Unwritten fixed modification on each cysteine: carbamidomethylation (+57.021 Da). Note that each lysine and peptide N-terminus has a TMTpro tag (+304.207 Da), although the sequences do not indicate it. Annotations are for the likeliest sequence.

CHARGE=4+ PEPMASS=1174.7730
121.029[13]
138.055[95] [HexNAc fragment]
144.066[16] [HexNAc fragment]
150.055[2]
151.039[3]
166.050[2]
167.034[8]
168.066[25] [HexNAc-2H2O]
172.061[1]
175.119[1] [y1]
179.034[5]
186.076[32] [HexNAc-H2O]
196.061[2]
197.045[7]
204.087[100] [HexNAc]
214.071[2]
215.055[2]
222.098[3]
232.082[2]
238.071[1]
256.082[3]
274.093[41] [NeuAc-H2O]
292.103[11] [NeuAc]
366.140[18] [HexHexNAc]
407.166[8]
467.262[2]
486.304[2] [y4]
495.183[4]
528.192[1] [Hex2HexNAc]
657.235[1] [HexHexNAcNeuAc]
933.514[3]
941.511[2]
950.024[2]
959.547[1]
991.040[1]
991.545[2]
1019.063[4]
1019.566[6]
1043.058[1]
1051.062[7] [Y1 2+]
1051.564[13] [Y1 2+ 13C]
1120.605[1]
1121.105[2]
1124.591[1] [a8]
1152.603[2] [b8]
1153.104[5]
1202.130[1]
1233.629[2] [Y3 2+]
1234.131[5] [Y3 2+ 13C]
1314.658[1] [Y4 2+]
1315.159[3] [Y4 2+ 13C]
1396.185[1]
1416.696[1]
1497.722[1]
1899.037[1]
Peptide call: M(ox)IENGSLSFLPTLR plus an N-glycan near 2798 Da; its composition is open - 90%
Measured neutral mass: 4695.063 Da

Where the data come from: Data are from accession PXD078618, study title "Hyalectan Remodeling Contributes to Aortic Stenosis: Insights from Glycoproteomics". Material from Homo sapiens was analysed. Sample conditions: material: aortic valve leaflet; extract: guanidine HCl extract, glycopeptide enriched (HILIC-Z); multiplexed groups: control valve, noncalcified and calcified regions of diseased valve, pooled reference. Enzymatic digestion was performed using trypsin. These are HCD spectra acquired on Orbitrap Ascend.